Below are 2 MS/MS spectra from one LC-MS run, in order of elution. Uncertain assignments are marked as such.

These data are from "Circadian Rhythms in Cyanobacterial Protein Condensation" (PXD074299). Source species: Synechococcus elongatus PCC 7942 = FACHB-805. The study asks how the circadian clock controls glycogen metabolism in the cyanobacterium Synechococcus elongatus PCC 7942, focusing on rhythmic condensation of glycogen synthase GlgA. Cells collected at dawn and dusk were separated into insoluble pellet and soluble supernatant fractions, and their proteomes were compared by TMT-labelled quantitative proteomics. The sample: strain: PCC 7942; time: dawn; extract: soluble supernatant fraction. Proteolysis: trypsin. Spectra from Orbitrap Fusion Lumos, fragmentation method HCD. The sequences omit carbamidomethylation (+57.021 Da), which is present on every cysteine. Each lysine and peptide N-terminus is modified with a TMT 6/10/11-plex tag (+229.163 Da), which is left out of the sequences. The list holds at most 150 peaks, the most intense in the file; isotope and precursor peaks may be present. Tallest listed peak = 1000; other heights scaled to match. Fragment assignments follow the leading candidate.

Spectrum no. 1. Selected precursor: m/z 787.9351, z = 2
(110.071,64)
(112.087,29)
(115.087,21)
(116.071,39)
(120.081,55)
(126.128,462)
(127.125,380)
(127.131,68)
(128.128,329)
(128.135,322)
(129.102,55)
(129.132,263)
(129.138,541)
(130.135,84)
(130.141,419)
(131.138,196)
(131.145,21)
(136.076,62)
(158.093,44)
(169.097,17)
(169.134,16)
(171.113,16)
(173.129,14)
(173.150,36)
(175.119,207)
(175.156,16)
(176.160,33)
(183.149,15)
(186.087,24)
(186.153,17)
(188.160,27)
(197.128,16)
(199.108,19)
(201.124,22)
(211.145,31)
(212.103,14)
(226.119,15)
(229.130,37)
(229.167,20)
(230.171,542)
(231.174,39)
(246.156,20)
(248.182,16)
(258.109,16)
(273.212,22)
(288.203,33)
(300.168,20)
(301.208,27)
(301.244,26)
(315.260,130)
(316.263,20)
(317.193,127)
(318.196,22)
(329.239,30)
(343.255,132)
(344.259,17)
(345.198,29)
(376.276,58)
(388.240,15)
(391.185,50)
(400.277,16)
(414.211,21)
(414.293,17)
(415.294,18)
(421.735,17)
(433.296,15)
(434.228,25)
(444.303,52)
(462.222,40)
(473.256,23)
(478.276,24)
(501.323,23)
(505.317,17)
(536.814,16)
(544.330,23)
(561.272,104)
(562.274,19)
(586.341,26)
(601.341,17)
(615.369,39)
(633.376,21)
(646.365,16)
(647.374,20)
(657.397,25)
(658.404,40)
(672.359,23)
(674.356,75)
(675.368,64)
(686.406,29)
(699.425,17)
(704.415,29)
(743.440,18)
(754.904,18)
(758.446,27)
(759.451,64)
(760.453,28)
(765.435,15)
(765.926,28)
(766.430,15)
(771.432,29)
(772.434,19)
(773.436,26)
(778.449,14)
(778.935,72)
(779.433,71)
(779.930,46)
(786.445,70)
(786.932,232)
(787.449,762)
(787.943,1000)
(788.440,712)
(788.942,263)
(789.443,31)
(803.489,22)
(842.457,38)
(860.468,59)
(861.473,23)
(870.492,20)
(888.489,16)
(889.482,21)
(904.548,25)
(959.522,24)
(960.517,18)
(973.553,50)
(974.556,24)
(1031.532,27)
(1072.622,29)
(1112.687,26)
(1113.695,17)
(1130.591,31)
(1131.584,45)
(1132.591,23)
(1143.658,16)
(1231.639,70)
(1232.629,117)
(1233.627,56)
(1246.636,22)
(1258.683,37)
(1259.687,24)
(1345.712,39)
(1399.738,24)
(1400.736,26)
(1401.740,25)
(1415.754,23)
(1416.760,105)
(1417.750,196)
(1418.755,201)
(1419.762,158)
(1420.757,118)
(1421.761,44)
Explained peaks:
imm(R-NH3): 112.087
reporter ion: 126.128
reporter ion: 127.125
reporter ion: 127.131
reporter ion: 128.128
reporter ion: 128.135
reporter ion: 129.132
reporter ion: 129.138
reporter ion: 130.135
reporter ion: 130.141
reporter ion: 131.138
reporter ion: 131.145
y1-NH3: 158.093
y1: 175.119
y2-NH3: 229.130
intact tag: 230.171
intact tag iso1: 231.174
y2: 246.156
y3-NH3: 300.168
a1: 315.260
a1 iso1: 316.263
y3: 317.193
y3 iso1: 318.196
b1: 343.255
b1 iso1: 344.259
y4-NH3: 414.211
b2: 444.303
b3: 501.323
y6: 601.341
b4: 615.369
a5: 658.404
b5: 686.406
b6: 773.436
precursor-H2O²⁺: 778.449
precursor-NH3²⁺: 778.935
precursor-NH3²⁺ iso1: 779.433
precursor-NH3²⁺ iso2: 779.930
precursor²⁺: 787.449
precursor²⁺ iso1: 787.943
precursor²⁺ iso2: 788.440
precursor²⁺ iso3: 788.942
b7-H2O: 842.457
b7: 860.468
b7 iso1: 861.473
y9: 888.489
y9 iso1: 889.482
y10: 959.522
y10 iso1: 960.517
b8: 973.553
b8 iso1: 974.556
b9: 1072.622
y12: 1130.591
y12 iso1: 1131.584
y12 iso2: 1132.591
b10: 1143.658
y13: 1231.639
y13 iso1: 1232.629
y13 iso2: 1233.627
Interpretation: ITGNASSIVANAAR via the M+1 peak (low); or ITGNASSIVAN[+0.9840]AAR (very low)
Deamidation and a 13C precursor both add about 1 Da.

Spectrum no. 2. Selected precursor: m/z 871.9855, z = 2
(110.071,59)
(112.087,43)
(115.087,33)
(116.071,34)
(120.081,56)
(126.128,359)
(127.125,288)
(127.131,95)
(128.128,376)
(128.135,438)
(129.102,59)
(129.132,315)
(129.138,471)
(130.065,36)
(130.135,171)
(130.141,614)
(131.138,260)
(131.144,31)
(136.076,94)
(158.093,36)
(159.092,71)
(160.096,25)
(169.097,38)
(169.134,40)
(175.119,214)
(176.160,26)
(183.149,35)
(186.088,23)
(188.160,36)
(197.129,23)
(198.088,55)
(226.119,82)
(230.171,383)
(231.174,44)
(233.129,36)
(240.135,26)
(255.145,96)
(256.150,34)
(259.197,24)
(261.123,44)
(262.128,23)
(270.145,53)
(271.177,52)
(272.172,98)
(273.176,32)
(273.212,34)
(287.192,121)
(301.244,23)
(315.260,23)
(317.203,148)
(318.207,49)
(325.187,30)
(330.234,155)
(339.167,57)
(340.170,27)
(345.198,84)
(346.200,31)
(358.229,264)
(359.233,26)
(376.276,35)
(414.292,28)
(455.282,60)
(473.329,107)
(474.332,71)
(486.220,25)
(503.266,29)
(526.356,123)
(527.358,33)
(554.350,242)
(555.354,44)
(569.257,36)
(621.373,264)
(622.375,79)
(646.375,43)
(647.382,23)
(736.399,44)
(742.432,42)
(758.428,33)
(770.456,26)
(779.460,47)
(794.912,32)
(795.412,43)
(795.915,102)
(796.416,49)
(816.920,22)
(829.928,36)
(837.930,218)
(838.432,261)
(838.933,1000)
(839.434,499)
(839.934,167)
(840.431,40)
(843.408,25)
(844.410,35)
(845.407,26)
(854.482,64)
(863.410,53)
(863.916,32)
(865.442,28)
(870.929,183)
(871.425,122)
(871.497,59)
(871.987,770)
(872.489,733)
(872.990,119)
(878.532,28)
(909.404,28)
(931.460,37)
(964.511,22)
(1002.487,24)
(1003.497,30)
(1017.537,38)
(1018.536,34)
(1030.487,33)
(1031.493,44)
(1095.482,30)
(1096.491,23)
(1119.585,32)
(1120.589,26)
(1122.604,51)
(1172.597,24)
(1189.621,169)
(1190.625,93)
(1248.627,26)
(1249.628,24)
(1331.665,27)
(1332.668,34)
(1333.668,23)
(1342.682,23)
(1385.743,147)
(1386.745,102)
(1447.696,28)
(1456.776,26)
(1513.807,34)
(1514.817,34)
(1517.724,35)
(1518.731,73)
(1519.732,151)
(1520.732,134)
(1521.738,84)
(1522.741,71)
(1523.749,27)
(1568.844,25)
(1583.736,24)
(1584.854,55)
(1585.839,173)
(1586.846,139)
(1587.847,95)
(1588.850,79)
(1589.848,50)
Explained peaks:
imm(R-NH3): 112.087
reporter ion: 126.128
reporter ion: 127.125
reporter ion: 127.131
reporter ion: 128.128
reporter ion: 128.135
reporter ion: 129.132
reporter ion: 129.138
reporter ion: 130.135
reporter ion: 130.141
reporter ion: 131.138
reporter ion: 131.144
imm(Y): 136.076
y1-NH3: 158.093
y1: 175.119
intact tag: 230.171
intact tag iso1: 231.174
a1: 259.197
y2-NH3: 271.177
b1: 287.192
internal-VPQ: 325.187
a2: 330.234
b2: 358.229
b2 iso1: 359.233
b3: 455.282
a4: 526.356
a4 iso1: 527.358
b4: 554.350
b4 iso1: 555.354
internal-PQVEN[+0.9840]: 569.257
y5: 621.373
y5 iso1: 622.375
y6: 736.399
b6: 779.460
y7: 865.442
precursor²⁺: 871.987
precursor²⁺ iso1: 872.489
precursor²⁺ iso2: 872.990
b7: 878.532
y8: 964.511
b9: 1122.604
y10-NH3: 1172.597
y10: 1189.621
y10 iso1: 1190.625
b11: 1342.682
y12: 1385.743
y12 iso1: 1386.745
y13: 1456.776
b13: 1568.844
Interpretation: GAPVPQVEN[+0.9840]GYLLR (very high)